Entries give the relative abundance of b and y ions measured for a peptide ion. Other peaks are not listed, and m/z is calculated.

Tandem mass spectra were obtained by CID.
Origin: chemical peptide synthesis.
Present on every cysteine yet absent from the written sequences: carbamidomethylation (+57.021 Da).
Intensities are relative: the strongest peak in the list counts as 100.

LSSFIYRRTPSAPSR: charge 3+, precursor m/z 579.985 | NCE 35
175.119/9 y1
201.123/6 b2
259.140/1 y5^2
262.151/1 y2
288.155/1 b3
307.666/4 y6^2
358.190/2 y7^2
359.204/8 y3
430.241/10 y4
434.240/3 b7^2
435.224/6 b4
436.241/16 y8^2
512.290/39 b8^2
514.291/10 y9^2
517.273/13 y5
562.814/26 b9^2
595.823/2 y10^2
611.341/1 b10^2
614.326/60 y6
652.365/3 y11^2
654.857/6 b11^2
690.375/25 b12^2
711.371/2 b6
715.373/25 y7
725.899/5 y12^2
738.902/29 b13^2
769.415/21 y13^2
782.418/100 b14^2
812.931/8 y14^2
867.472/4 b7
871.474/1 y8
1023.573/1 b8
1027.576/1 y9
1221.674/1 b10
1303.723/1 y11

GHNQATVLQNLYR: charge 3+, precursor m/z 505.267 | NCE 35
155.069/1 b3^2
169.595/1 y2^2
175.119/7 y1
195.088/1 b2
219.098/1 b4^2
226.137/3 y3^2
254.617/1 b5^2
283.158/3 y4^2
305.141/5 b6^2
309.131/2 b3
338.182/59 y2
347.188/21 y5^2
354.675/32 b7^2
403.730/58 y6^2
411.217/100 b8^2
437.189/3 b4
451.266/22 y3
453.264/9 y7^2
475.246/57 b9^2
508.226/1 b5
532.268/17 b10^2
539.306/2 y9^2
565.309/72 y4
588.810/44 b11^2
603.336/1 y10^2
609.274/13 b6
660.357/1 y11^2
670.341/28 b12^2
693.368/93 y5
708.342/45 b7
728.886/1 y12^2
806.452/32 y6
821.426/11 b8
905.520/5 y7
949.485/2 b9
1006.568/1 y8
1063.528/1 b10
1077.605/1 y9

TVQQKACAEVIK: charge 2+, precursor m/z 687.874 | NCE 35
201.123/3 b2
260.197/12 y2
329.182/8 b3
359.265/13 y3
360.191/3 y6^2
408.705/2 b7^2
444.224/1 b8^2
457.241/10 b4
488.308/17 y4
508.745/8 b9^2
558.279/15 b10^2
559.345/18 y5
585.336/11 b5
587.816/25 y10^2
614.821/2 b11^2
637.350/9 y11^2
656.373/30 b6
719.376/34 y6
790.413/100 y7
816.403/18 b7
887.440/11 b8
918.508/57 y8
1016.483/18 b9
1046.566/36 y9
1115.551/27 b10
1174.625/20 y10
1228.635/25 b11

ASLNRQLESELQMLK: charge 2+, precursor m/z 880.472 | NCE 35
260.197/2 y2
272.160/1 b3
386.203/1 b4
391.237/6 y3
392.227/1 b7^2
489.252/1 y8^2
500.265/1 b9^2
519.296/4 y4
542.305/3 b5
564.786/7 b10^2
621.328/5 b11^2
632.380/10 y5
670.363/5 b6
685.357/23 b12^2
687.874/5 y11^2
744.896/5 y12^2
750.877/16 b13^2
761.423/5 y6
783.447/8 b7
801.438/4 y13^2
807.419/8 b14^2
844.954/4 y14^2
848.455/100 y7
912.490/19 b8
977.497/4 y8
999.522/8 b9
1090.581/4 y9
1128.564/22 b10
1218.640/4 y10
1241.648/14 b11
1369.707/14 b12
1374.741/1 y11
1488.784/2 y12
1500.748/10 b13
1601.868/1 y13
1613.832/8 b14

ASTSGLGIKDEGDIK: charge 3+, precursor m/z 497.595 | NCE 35
147.113/1 y1
159.076/5 b2
188.116/1 y3^2
260.124/10 b3
260.197/10 y2
347.156/1 b4
375.224/1 y3
402.709/2 y7^2
404.178/1 b5
408.235/1 b9^2
432.245/1 y4
459.251/1 y8^2
465.748/1 b10^2
487.761/6 y9^2
517.262/1 b6
530.269/2 b11^2
544.303/1 y10^2
561.288/1 y5
572.814/7 y11^2
574.283/1 b7
616.294/20 b13^2
616.330/20 y12^2
666.854/100 y13^2
672.836/1 b14^2
676.315/2 y6
687.367/1 b8
710.370/14 y14^2
804.410/1 y7

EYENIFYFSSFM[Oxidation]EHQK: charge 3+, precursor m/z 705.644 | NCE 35
271.140/1 y4^2
275.171/4 y2
293.113/1 b2
412.230/1 y3
418.192/1 y6^2
422.156/1 b3
461.708/1 y7^2
505.224/3 y8^2
536.199/1 b4
541.273/1 y4
578.758/10 y9^2
649.283/1 b5
660.290/13 y10^2
688.308/4 y5
733.824/100 y11^2
790.366/17 y12^2
835.377/1 y6
847.388/24 y13^2
911.909/12 y14^2
920.880/1 b14^2
922.409/1 y7
959.415/1 b7
984.909/1 b15^2
993.441/1 y15^2
1009.441/1 y8
1193.515/1 b9
1319.573/1 y10

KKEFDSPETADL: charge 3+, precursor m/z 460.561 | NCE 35
132.102/1 y1
247.129/6 y2
257.197/1 b2
267.158/1 b4^2
318.166/1 y3
324.671/1 b5^2
368.187/1 b6^2
386.240/1 b3
419.214/1 y4
481.235/3 b8^2
531.759/5 b9^2
533.308/1 b4
548.256/1 y5
567.277/19 b10^2
624.791/100 b11^2
645.309/1 y6
648.335/1 b5
732.341/1 y7
735.367/1 b6
832.420/1 b7
847.368/1 y8

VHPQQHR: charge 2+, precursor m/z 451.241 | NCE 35
175.119/3 y1
237.135/52 b2
284.651/1 y4^2
295.656/1 b5^2
312.178/1 y2
333.178/5 y5^2
334.187/1 b3
364.185/1 b6^2
401.707/6 y6^2
440.236/1 y3
462.246/1 b4
568.295/1 y4
590.305/1 b5
665.348/100 y5
727.363/1 b6
802.407/1 y6

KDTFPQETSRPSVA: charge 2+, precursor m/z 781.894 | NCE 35
244.129/6 b2
276.155/1 y3
345.177/2 b3
359.198/1 y7^2
373.208/4 y4
474.227/5 b8^2
487.749/1 y9^2
492.245/9 b4
529.309/3 y5
536.275/7 y10^2
589.298/1 b5
595.794/2 b10^2
609.809/3 y11^2
616.341/6 y6
644.320/1 b11^2
660.333/1 y12^2
687.836/3 b12^2
717.357/15 b6
717.389/15 y7
737.370/11 b13^2
846.399/13 b7
846.432/13 y8
947.447/3 b8
974.490/5 y9
1034.479/1 b9
1071.543/100 y10
1190.580/9 b10
1218.611/8 y11
1287.633/1 b11
1319.659/10 y12
1374.665/1 b12
1434.686/9 y13
1473.733/1 b13